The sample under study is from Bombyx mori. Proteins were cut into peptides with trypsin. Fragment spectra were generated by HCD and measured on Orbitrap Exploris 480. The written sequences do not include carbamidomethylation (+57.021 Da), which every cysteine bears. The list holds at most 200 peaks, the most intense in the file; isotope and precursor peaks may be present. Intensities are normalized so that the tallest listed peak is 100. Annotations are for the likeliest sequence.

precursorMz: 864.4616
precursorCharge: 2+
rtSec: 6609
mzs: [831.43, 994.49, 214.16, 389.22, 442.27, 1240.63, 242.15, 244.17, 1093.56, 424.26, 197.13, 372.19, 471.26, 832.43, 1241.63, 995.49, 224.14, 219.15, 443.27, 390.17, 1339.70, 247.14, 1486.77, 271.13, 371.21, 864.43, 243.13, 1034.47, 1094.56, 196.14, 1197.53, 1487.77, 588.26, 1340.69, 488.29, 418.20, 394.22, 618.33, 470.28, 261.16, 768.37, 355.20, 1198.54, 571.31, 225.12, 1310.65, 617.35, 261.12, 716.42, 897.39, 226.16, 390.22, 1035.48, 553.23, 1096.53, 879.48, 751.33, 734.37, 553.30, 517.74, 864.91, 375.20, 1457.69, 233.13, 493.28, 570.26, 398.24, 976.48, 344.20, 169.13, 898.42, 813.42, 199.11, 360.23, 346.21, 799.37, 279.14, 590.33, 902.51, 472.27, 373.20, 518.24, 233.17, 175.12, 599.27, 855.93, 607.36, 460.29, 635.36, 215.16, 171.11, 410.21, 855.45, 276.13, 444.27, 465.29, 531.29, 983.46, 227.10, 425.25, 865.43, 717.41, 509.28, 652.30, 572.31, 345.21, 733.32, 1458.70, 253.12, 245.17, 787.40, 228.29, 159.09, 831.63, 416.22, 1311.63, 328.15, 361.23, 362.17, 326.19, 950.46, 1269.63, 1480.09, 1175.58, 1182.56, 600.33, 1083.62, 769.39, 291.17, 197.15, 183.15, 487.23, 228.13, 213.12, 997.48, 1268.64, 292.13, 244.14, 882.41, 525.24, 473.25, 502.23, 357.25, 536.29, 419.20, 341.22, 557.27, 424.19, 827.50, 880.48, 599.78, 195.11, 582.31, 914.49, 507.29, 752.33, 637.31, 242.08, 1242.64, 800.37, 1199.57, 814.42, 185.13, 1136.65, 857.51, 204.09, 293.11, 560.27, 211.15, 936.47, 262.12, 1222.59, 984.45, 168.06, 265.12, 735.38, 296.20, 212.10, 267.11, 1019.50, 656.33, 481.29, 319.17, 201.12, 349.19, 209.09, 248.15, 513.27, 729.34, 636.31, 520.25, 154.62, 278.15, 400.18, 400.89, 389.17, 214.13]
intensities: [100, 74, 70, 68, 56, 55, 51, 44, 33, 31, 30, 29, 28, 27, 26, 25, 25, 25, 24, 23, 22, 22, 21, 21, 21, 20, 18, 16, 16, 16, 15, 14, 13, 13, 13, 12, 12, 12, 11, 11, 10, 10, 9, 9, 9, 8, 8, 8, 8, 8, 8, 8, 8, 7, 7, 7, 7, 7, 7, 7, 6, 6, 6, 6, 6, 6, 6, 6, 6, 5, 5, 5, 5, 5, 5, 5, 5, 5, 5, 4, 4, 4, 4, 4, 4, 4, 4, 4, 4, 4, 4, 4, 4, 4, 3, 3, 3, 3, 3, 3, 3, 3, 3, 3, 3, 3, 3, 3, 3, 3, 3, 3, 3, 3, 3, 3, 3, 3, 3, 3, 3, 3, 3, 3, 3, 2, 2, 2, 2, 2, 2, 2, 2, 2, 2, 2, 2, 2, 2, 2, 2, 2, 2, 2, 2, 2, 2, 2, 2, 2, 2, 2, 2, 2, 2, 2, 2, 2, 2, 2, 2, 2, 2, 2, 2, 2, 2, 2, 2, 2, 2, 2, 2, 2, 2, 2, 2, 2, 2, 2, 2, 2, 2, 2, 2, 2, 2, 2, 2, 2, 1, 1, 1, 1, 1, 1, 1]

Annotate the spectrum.
244.17: y_2+ +PK | 345.21: y_3+ +T | 442.27: y_4+ +P | 571.31: y_5+ +E | 734.37: y_6+ +Y | 831.43: y_7+ +P | 416.22: y_7++ | 994.49: y_8+ +Y | 1093.56: y_9+ +V | 1240.63: y_10+ +F | 1339.70: y_11+ +V | 1486.77: y_12+ +F | 242.15: b_2+ +QL | 389.22: b_3+ +F | 488.29: b_4+ +V | 635.36: b_5+ +F | 226.16: y_2-H2O+ | 424.26: y_4-H2O+ | 553.30: y_5-H2O+ | 813.42: y_7-H2O+ | 976.48: y_8-H2O+ | 224.14: b_2-H2O+ | 225.12: b_2-NH3+ | 371.21: b_3-H2O+ | 372.19: b_3-NH3+ | 470.28: b_4-H2O+ | 471.26: b_4-NH3+ | 617.35: b_5-H2O+ | 618.33: b_5-NH3+ | 716.42: b_6-H2O+ | 717.41: b_6-NH3+ | 879.48: b_7-H2O+ | 1268.64: b_10-H2O+ | 1269.63: b_10-NH3+ | 214.16: a_2+ | 361.23: a_3+ | 460.29: a_4+ | 607.36: a_5+ | 855.45: p-H2O++ | 171.11: int. PT-CO | 199.11: int. PT | 209.09: int. EP-H2O | 219.15: int. FV-CO | 227.10: int. EP | 233.13: int. YP-CO | 233.17: int. LF-CO | 247.14: int. FV | 261.12: int. YP | 261.16: int. LF | 265.12: int. YE-CO | 293.11: int. YE | 328.15: int. EPT | 346.21: int. VFV | 360.23: int. LFV | 390.17: int. PYE | 394.22: int. FVF | 410.21: int. FVY | 424.19: int. YPY | 493.28: int. FVFV | 509.28: int. VFVY | 588.26: int. PYEPT | 215.16: a_2+ isotope | 245.17: y_2+ isotope | 248.15: int. FV isotope | 262.12: int. YP isotope | 373.20: b_3-NH3+ isotope | 390.22: b_3+ isotope | 443.27: y_4+ isotope | 444.27: y_4+ 2nd isotope | 472.27: b_4-NH3+ isotope | 572.31: y_5+ isotope | 735.38: y_6+ isotope | 814.42: y_7-H2O+ isotope | 832.43: y_7+ isotope | 880.48: b_7-H2O+ isotope | 995.49: y_8+ isotope | 1094.56: y_9+ isotope | 1241.63: y_10+ isotope | 1242.64: y_10+ 2nd isotope | 1487.77: y_12+ isotope

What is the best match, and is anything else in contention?
QLFVFVYPYEPTPK
Reliability: firm, 99%

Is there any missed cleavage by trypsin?
No.

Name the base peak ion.
m/z 831.43 = y_7+; the last 7 residues (PYEPTPK), charge 1+.

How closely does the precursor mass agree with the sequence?
Since the calculated m/z is 864.4558, the error works out to +6.7 ppm.